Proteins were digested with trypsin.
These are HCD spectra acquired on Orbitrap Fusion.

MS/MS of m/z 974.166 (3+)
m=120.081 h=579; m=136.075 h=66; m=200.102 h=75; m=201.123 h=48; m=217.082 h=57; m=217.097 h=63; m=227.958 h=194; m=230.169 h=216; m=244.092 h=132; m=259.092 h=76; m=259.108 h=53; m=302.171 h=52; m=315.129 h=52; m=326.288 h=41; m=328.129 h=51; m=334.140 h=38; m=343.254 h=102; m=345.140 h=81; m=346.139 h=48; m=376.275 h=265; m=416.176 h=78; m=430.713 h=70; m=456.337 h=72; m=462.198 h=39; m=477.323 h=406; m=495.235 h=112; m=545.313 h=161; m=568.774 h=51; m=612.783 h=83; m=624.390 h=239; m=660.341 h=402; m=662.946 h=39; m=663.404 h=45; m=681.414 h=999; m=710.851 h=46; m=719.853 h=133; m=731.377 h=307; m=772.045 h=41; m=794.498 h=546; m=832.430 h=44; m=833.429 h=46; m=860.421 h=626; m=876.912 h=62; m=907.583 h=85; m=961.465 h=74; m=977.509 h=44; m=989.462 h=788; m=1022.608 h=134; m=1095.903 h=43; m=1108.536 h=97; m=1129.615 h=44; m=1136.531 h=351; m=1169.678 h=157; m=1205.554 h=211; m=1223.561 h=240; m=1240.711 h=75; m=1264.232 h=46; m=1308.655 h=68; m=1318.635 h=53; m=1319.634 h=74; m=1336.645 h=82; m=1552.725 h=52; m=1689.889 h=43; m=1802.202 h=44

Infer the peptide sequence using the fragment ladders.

For the precursor at m/z 974.166 in charge state 3+, the neutral mass is 2919.476 Da.

In the y series, reading runs from the C-terminus and begins at water plus a proton (19.018):
y1 376.275: +357.257 = K(+229.16)
y2 477.323: +101.048 = T
y3 624.390: +147.067 = F
y4 681.414: +57.024 = G
y5 794.498: +113.084 = L/I
y6 907.583: +113.085 = L/I
y7 1022.608: +115.025 = D
y8 1169.678: +147.070 = F
y9 1240.711: +71.033 = A
Step from the final y ion to the whole peptide (MH+): 1679.77 = residues not identified by this step

b series, read from the N-terminus, beginning at a proton (1.007):
b 545.313: +544.306 = residues not identified by this step
b 660.341: +115.028 = D
b 731.377: +71.036 = A
b 860.421: +129.044 = E
b 989.462: +129.041 = E
b 1136.531: +147.069 = F
b 1223.561: +87.030 = S
b 1336.645: +113.084 = L/I
b 1552.725: +216.080 = a gap consistent with D + T, or E + S

Joining the ladders at b 1552.725 and y 1240.711: 128.05 = Q

That gives <gap 544.306>DAEEFSL<gap 216.080>QAFDLLGFTK(tmt); these steps do not settle the rest. I and L are not distinguished.

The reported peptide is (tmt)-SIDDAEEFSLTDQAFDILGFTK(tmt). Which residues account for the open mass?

544.306 Da is (tmt)-SID, whose residues add up to 544.306.
216.080 Da is TD, whose residues add up to 216.075.
Whole peptide: calculated 2919.480 Da, measured 2919.476.

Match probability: 99%
Identified fragments: y4 at 681.414, b7 at 989.462, b6 at 860.421, Imm-F at 120.081, y5 at 794.498, y2 at 477.323, b4 at 660.341, b8 at 1136.531, b5 at 731.377, y1 at 376.275, b9 at 1223.561, y3 at 624.390, cleaved tag at 230.169, b9-18 at 1205.554, b3 at 545.313, y8 at 1169.678, y7 at 1022.608, DQ internal at 244.092, a8 at 1108.536, y6 at 907.583, b10 at 1336.645, TDQ internal at 345.140, TDQA internal at 416.176, EE internal at 259.092, QA internal at 200.102, y9 at 1240.711, a7 at 961.465, b10-18 M+1 at 1319.634, a10 at 1308.655, TD internal at 217.082, b10-18 at 1318.635, DQA internal at 315.129, SLT internal at 302.171, b12 at 1552.725, SL internal at 201.123, a6 M+1 at 833.429, y4-18 at 663.404, a6 at 832.430, DQAF internal at 462.198, AFD internal at 334.140